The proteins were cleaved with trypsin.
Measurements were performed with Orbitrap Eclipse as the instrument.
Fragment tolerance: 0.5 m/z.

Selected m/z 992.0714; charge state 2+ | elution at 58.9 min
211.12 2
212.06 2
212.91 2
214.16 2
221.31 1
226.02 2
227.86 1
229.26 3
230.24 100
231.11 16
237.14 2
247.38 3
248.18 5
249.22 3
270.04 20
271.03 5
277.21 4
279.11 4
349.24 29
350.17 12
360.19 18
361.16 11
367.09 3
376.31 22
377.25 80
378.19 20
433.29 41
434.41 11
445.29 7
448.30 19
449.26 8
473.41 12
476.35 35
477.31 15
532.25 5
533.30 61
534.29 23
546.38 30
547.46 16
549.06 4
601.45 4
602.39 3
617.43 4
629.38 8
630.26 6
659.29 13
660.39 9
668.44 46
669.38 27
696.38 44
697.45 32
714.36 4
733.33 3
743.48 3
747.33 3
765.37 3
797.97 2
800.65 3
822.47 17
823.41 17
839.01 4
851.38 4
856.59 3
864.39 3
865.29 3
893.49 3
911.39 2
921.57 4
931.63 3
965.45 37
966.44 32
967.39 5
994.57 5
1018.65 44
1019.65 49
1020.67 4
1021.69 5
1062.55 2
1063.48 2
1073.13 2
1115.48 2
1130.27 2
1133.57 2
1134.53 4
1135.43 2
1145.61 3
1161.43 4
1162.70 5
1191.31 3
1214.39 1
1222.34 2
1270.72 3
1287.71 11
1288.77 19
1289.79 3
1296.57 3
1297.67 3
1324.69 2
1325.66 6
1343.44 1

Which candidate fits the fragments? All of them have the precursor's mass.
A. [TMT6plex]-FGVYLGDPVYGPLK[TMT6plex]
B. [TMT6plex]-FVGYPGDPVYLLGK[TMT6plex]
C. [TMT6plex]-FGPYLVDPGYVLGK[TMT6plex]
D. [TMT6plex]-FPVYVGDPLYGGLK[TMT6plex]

Select B ([TMT6plex]-FVGYPGDPVYLLGK[TMT6plex]).

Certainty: near certain
Fragment ions:
  376.31 y1 +K[TMT6plex]
  433.29 y2 +G
  546.38 y3 +L
  659.29 y4 +L
  921.57 y6 +VY
  1018.65 y7 +P
  1287.71 y10 +PGD
  377.25 b1 +[TMT6plex]-F
  476.35 b2 +V
  533.30 b3 +G
  696.38 b4 +Y
  965.45 b7 +PGD
  1062.55 b8 +P
  1324.69 b10 +VY
  1270.72 y10-17
  349.24 a1
  448.30 a2
  668.44 a4
  765.37 a5
  822.47 y5 or a6
  378.19 b1 isotope
  434.41 y2 isotope
  477.31 b2 isotope
  534.29 b3 isotope
  1063.48 b8 isotope